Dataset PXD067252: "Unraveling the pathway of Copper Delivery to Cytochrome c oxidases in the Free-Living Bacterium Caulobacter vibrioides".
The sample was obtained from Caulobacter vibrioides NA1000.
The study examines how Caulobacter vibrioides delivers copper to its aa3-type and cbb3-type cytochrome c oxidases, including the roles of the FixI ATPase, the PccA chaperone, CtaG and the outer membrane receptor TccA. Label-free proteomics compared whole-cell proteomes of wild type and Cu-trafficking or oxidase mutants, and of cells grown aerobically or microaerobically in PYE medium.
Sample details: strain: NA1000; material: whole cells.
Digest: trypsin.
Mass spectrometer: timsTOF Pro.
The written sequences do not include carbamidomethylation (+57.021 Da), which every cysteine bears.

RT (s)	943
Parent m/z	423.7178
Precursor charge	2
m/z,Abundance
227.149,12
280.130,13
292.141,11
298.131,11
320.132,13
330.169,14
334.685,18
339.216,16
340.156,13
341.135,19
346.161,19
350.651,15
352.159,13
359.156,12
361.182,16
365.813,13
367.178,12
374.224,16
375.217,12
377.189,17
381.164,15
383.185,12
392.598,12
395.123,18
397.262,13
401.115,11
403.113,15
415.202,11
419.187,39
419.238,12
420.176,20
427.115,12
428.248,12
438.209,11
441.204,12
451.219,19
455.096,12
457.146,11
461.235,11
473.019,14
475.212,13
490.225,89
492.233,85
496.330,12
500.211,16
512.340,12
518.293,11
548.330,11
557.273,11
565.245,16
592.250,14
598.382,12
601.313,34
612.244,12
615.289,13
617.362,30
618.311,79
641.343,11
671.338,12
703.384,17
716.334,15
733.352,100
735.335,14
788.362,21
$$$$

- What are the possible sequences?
  IDKAEDR
ID confidence: fairly high, 95%

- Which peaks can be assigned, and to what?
  y6²⁺ at 367.178, precursor-NH3²⁺ at 415.202, y3 at 419.187, b4 at 428.248, y4 at 490.225, y5 at 618.311, y6 at 733.352

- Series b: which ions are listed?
  b4.

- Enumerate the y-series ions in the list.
  y3, y4, y5 and y6.